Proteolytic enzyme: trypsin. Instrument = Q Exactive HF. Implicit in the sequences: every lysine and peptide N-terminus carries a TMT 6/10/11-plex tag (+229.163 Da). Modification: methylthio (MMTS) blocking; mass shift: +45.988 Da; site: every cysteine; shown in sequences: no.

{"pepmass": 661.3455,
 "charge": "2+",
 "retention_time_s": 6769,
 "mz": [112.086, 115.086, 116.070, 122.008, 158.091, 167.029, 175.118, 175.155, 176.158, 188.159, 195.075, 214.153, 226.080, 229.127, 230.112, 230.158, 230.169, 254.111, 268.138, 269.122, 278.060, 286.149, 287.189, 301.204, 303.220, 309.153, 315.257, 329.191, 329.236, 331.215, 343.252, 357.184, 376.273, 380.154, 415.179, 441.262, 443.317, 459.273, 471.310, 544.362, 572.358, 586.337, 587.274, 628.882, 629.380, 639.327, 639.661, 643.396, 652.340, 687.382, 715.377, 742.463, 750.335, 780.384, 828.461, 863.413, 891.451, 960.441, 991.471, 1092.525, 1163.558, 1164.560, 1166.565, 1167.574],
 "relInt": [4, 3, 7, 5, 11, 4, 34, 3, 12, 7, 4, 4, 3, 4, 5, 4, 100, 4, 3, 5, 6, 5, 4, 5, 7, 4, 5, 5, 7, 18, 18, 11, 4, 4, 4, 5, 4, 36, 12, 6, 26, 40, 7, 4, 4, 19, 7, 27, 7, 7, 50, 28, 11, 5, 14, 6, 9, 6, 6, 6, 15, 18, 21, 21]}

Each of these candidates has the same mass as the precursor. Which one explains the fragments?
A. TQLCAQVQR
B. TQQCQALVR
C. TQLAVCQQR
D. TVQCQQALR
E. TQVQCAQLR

Answer: C
Tally of matched b and y ions: 7 for A, 5 for B, 10 for C, 3 for D and 5 for E.

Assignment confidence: 99%
Assignments: {"imm. R-NH3": 112.086, "y1-NH3": 158.091, "y1": 175.118, "tag ion": 230.169, "y2-NH3": 286.149, "a1": 303.220, "b1": 331.215, "b2-H2O": 441.262, "b2": 459.273, "a3": 544.362, "b3": 572.358, "b4": 643.396, "prec-H2O^2": 652.340, "b5": 742.463, "y6": 750.335, "y7": 863.413, "b6": 891.451, "y8": 991.471}